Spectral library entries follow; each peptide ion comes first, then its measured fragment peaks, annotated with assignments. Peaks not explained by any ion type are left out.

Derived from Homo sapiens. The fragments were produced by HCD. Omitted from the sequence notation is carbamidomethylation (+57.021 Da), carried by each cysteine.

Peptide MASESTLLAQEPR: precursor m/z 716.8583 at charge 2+
101.071 : 0.09 imm(Q)
104.053 : 0.25 imm(M)
157.134 : 0.27 internal-LA-28
175.090 : 0.42 a2
175.119 : 0.25 y1
185.128 : 0.32 internal-LA
199.071 : 0.08 internal-SE-18
203.085 : 0.34 b2
217.082 : 0.11 internal-SE
272.106 : 0.09 b3-18
272.172 : 0.56 y2
290.116 : 0.08 b3
401.150 : 0.09 b4-18
401.214 : 0.23 y3
529.274 : 0.26 y4
600.310 : 1.00 y5
713.390 : 0.89 y6
826.476 : 0.51 y7
927.534 : 0.39 y8
1014.552 : 0.64 y9
1143.609 : 0.08 y10
1230.639 : 0.51 y11
Probability correct: 0.99

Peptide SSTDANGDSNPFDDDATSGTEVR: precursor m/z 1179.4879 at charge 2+
175.120 : 0.07 y1
403.233 : 0.09 y3
444.174 : 0.08 b5-18
561.297 : 0.20 y5
576.229 : 0.06 b6
648.335 : 0.37 y6
748.278 : 0.09 b8
749.387 : 0.27 y7
820.420 : 0.24 y8
932.340 : 0.16 b10-17
935.450 : 0.22 y9
949.352 : 0.07 b10
1050.477 : 0.25 y10
1165.501 : 0.17 y11
1391.616 : 0.07 y13-18
1409.627 : 1.00 y13
1610.715 : 0.07 y15
Probability correct: 0.99

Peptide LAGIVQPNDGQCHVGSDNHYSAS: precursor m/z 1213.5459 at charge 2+
185.129 : 0.18 b2
228.134 : 0.22 internal-VQ
242.150 : 0.67 b3
270.182 : 0.06 internal-GIV
327.130 : 0.05 internal-PND
327.239 : 0.55 a4
341.217 : 0.35 internal-IVQ
355.234 : 0.48 b4
426.309 : 0.18 a5
438.273 : 0.06 internal-IVQP
454.304 : 0.27 b5
582.361 : 0.33 b6
678.285 : 0.14 y6
922.865 : 0.22 y17^2
937.365 : 0.32 y9
978.381 : 0.28 y18-17^2
1036.431 : 0.16 y10
1125.503 : 0.06 b21^2
1173.497 : 0.06 y11
1333.530 : 0.10 y12
1489.724 : 0.12 b14
1490.723 : 0.13 b14 M+1
1518.612 : 0.31 y14
1844.729 : 1.00 y17
1955.766 : 0.24 y18-17
2071.842 : 0.12 y19
Probability correct: 0.99

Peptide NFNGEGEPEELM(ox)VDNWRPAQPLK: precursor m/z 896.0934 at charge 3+
187.071 : 0.12 internal-GE
227.102 : 0.10 internal-EP
234.123 : 0.60 a2
245.092 : 0.15 b2-17
260.196 : 0.05 y2
262.118 : 0.43 b2
301.113 : 0.09 internal-NGE
356.144 : 0.17 internal-EPE
357.249 : 0.37 y3
359.136 : 0.17 b3-17
376.160 : 0.11 b3
433.183 : 0.10 b4
469.228 : 0.05 internal-PEEL
653.398 : 0.20 y6
731.257 : 0.08 b7-17
809.490 : 0.05 y7
856.932 : 0.10 y14^2
937.991 : 0.45 y16-64^2
961.476 : 0.05 y16-17^2
961.986 : 0.12 y16-17^2 M+1
969.990 : 1.00 y16^2
1031.021 : 0.20 y18-64^2
1063.023 : 0.38 y18^2
1109.623 : 0.22 y9
1124.051 : 0.13 y20-64^2
1156.067 : 0.17 y20^2
1181.073 : 0.09 y21-64^2
1213.077 : 0.23 y21^2
1224.657 : 0.17 y10
1323.719 : 0.13 y11
Probability correct: 0.99